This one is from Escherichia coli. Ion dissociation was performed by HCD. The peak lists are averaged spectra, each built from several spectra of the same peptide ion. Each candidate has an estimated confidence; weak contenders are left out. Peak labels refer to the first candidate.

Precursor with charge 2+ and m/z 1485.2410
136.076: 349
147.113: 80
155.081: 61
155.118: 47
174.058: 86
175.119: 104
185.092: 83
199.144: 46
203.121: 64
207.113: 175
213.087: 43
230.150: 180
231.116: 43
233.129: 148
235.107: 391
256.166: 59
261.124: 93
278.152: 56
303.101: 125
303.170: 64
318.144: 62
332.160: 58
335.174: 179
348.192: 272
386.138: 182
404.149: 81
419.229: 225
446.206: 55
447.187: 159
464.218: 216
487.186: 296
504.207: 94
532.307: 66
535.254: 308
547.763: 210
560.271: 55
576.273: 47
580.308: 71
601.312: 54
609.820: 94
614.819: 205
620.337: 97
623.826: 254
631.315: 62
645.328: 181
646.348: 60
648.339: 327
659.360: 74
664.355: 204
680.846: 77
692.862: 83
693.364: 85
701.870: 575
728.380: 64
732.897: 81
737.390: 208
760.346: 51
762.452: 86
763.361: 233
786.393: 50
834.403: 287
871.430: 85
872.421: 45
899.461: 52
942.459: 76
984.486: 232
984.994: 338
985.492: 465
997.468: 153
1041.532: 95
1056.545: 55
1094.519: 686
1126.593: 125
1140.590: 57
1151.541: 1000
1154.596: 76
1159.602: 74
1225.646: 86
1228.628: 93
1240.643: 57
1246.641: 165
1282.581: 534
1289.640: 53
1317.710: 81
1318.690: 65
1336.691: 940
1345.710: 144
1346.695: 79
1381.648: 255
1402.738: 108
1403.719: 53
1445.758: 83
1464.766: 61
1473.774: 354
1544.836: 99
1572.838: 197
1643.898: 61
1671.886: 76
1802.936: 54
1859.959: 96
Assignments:
147.113,y1
278.152,y2
335.174,y3
464.218,y4
535.254,y5
648.339,y6
763.361,y7
834.403,y8
997.468,y9
1094.519,y10
1151.541,y11
1403.719,y27²⁺
235.107,b2
348.192,b3
419.229,b4
532.307,b5
1159.602,b10
1246.641,b11
1345.710,b12
1402.738,b13
1473.774,b14
737.390,b14²⁺
1572.838,b15
261.124,y2-NH3
318.144,y3-NH3
446.206,y4-H2O
447.187,y4-NH3
631.315,y6-NH3
1228.628,b11-H2O
728.380,b14-H2O²⁺
207.113,a2
1317.710,a12
1445.758,a14
1544.836,a15
155.081,internal GP
199.144,internal VV
256.166,internal AIA
332.160,internal PYA
560.271,internal PYADL
136.076,imm Y
1346.695,b12 iso1
Suggested sequence: YAIALNLERDSVGAVVM[Oxidation]GPYADLAEGMK
P(correct): 99%
Close rivals: none close
Mods: oxidation on M17
Formula: C130H209N33O42S2
Taxon: Escherichia coli